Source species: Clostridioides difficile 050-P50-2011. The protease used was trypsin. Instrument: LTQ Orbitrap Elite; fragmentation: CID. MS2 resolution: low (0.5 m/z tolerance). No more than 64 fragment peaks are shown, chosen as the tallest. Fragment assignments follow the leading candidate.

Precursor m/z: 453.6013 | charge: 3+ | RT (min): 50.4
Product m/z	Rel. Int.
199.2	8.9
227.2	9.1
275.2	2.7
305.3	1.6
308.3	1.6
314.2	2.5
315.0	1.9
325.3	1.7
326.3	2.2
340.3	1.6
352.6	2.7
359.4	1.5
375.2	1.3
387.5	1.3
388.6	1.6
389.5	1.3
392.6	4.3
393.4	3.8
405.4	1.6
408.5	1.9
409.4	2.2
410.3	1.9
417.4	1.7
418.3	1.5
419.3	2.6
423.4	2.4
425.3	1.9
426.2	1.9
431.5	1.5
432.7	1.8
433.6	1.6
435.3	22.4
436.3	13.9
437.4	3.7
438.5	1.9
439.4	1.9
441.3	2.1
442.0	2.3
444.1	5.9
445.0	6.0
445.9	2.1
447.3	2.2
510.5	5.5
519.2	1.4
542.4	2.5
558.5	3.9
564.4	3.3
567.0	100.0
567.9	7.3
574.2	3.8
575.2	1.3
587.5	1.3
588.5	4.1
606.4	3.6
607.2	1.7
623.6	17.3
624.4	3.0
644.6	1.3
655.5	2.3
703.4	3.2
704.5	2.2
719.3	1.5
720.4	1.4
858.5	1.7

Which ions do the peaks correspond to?
m/z 275.2: y(2)
m/z 352.6: y(6)++
m/z 510.5: y(9)++
m/z 567.0: y(10)++
m/z 623.6: y(11)++
m/z 227.2: b(2)
m/z 655.5: b(6)
m/z 442.0: b(8)++
m/z 199.2: a(2)

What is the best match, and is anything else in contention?
ILLESVNLSDKK
Estimated confidence: very strong, 99%